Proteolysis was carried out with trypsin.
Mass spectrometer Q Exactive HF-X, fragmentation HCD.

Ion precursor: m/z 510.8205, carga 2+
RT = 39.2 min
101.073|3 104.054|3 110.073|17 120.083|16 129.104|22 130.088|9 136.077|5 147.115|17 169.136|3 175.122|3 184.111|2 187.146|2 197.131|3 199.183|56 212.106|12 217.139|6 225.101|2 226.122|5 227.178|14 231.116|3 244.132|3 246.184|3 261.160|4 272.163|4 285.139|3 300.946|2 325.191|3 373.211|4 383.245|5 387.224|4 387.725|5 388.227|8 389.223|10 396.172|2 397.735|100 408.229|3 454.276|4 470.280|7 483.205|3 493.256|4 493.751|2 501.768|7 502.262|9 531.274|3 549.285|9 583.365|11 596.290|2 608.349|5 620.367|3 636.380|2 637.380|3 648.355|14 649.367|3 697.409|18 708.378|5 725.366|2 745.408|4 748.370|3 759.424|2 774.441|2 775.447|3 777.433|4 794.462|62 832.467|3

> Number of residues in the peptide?
It has 9 residues.

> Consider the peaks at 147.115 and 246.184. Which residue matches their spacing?
The spacing comes out at 99.069. That corresponds to valine (V), residue mass 99.068.

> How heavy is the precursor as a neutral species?
Mass (neutral) 1019.626 Da, computed as (m/z − 1.00728) × 2.

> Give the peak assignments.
{"147.12": "y(1)+", "246.18": "y(2)+", "383.25": "y(3)+", "470.28": "y(4)+", "583.37": "y(5)+", "697.41": "y(6)+", "794.46": "y(7)+", "397.74": "y(7)++", "454.28": "y(8)++", "227.18": "b(2)+", "388.23": "b(7)++", "129.10": "y(1)-H2O+", "130.09": "y(1)-NH3+", "777.43": "y(7)-NH3+", "389.22": "y(7)-NH3++", "199.18": "a(2)+", "184.11": "internal PN-CO", "212.11": "internal PN", "225.10": "internal SH", "325.19": "internal LPN", "549.29": "internal PNLSH", "648.36": "internal PNLSHV", "110.07": "imm(H)"}

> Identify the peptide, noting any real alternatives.
LLPNLSHVK (99%)

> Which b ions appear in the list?
b2 and b7.

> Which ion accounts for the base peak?
The peak at m/z 397.735 comes from y(7)++, that is, the last 7 residues (PNLSHVK), charge 2+.

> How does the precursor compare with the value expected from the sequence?
The deviation from the calculated m/z of 510.8137 is +13.4 ppm.